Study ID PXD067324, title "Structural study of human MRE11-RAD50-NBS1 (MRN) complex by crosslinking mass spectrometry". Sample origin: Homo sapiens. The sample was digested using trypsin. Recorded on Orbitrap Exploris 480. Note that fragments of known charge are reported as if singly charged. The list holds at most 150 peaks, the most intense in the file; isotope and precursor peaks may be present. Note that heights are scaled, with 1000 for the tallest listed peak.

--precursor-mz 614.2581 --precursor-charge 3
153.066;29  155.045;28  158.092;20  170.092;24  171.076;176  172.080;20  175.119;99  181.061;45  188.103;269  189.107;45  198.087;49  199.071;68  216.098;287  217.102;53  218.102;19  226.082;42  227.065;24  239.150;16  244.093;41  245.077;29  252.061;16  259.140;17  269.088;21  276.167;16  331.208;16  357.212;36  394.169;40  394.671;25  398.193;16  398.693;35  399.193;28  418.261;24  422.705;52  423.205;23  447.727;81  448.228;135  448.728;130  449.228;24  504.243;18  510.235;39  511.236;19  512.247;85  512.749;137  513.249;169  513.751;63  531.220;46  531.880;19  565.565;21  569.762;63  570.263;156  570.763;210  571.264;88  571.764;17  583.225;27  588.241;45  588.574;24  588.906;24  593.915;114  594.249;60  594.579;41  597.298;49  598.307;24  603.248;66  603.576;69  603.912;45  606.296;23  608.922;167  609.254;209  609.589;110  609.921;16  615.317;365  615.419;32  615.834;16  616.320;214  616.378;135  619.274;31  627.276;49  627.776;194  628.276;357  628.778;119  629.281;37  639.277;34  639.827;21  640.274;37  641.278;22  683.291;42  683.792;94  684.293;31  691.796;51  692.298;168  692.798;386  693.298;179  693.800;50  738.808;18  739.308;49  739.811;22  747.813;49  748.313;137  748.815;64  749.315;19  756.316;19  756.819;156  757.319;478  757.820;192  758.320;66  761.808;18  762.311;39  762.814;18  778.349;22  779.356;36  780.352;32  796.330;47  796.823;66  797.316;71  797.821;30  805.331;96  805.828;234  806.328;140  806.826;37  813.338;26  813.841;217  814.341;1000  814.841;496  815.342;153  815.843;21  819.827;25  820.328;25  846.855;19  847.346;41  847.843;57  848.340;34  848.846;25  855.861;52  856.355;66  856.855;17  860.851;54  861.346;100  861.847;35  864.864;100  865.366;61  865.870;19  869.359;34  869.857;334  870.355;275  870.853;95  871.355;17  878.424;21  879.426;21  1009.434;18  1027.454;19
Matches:
1. NTNEEDDEVREAM[Dioxidation]TR (confidence 0.75)
Assigned peaks: 175.119 y1 +R; 276.167 y2 +T; 510.235 y4 +AM[Dioxidation]; 639.277 y5 +E; 398.193 y6++ +R; 447.727 y7++ +V; 512.247 y8++ +E; 569.762 y9++ +D; 627.276 y10++ +D; 691.796 y11++ +E; 756.316 y12++ +E; 813.338 y13++ +N; 216.098 b2 +NT; 158.092 y1-NH3; 259.140 y2-NH3; 778.349 y6-NH3; 198.087 b2-H2O; 199.071 b2-NH3; 188.103 a2; 189.107 a2 13C; 217.102 b2 13C; 511.236 y4 13C